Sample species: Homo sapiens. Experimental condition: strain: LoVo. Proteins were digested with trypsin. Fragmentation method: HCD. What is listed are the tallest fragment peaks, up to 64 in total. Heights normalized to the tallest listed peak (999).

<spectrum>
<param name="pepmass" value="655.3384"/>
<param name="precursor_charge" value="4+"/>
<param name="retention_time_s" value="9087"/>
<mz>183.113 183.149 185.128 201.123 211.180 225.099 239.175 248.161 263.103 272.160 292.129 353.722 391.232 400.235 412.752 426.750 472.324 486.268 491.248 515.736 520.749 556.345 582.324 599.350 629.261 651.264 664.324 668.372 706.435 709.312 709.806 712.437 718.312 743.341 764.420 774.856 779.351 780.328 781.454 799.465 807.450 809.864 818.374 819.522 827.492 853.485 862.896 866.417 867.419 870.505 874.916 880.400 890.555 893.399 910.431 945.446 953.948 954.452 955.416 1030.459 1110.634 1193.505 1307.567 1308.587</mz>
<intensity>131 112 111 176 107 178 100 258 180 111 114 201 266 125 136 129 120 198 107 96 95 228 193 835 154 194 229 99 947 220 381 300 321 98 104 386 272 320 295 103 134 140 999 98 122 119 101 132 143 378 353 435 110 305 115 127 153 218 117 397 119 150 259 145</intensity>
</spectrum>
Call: (+43.01)-KKDALLSALSIQNYHLEC(+57.02)NETK
How sure: near certain, 98%
Modified residues: carbamylation on the N-terminus and carbamidomethylation on C18
Chemical formula: C112H184N32O38S
Calculated monoisotopic mass: 2617.3170 Da
Mass error: +2.9 ppm
Explained intensity: 63%
Bonds covered: 15 of 21
Protein's organism: Homo sapiens
Measured neutral mass: 2617.324 Da
Residues whose order the peaks leave open: K1-A4, E17-C18, N19-E20, T21-K22
Fragment matches:
248.161 y2 +TK
491.248 y4 +NE
780.328 y6 +EC(+57.02)
893.399 y7 +L
1030.459 y8 +H
515.736 y8^2+
1193.505 y9 +Y
1307.567 y10 +N
718.312 y11^2+ +Q
774.856 y12^2+ +I
818.374 y13^2+ +S
874.916 y14^2+ +L
910.431 y15^2+ +A
953.948 y16^2+ +S
486.268 b4
599.350 b5 +L
712.437 b6 +L
799.465 b7 +S
400.235 b7^2+
870.505 b8 +A
709.312 y11-H2O^2+
709.806 y11-NH3^2+
809.864 y13-NH3^2+
866.417 y14-NH3^2+
945.446 y16-NH3^2+
582.324 b5-NH3
781.454 b7-H2O
391.232 b7-H2O^2+
853.485 b8-NH3
426.750 b8-H2O^2+
183.113 internal-LS-H2O
185.128 internal-AL
201.123 internal-LS
272.160 internal-LSA
954.452 y16^2+ isotope